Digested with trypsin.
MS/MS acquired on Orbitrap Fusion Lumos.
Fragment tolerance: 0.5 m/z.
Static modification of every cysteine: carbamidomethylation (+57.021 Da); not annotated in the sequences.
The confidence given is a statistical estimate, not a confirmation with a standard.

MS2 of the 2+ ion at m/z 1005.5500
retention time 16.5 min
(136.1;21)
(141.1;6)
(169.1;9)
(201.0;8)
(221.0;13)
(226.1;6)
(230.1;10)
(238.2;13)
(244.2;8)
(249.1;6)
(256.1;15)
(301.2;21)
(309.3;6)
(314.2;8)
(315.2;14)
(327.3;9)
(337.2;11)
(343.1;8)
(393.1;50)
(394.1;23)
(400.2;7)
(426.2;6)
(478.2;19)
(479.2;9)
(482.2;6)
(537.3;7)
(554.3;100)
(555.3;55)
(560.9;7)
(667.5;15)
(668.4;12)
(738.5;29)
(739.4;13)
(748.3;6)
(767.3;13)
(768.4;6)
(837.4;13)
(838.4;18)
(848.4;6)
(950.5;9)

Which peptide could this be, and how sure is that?
YGGDIPASVAELVALPGVGPK
Conf.: 0.99

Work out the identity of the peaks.
244.2 is y2 | 301.2 is y3 | 400.2 is y4 | 554.3 is y6 | 667.5 is y7 | 738.5 is y8 | 837.4 is y9 | 950.5 is y10 | 221.0 is b2 | 393.1 is b4 | 226.1 is y2-H2O | 537.3 is y6-NH3 | 478.2 is a5 | 739.4 is y8 isotope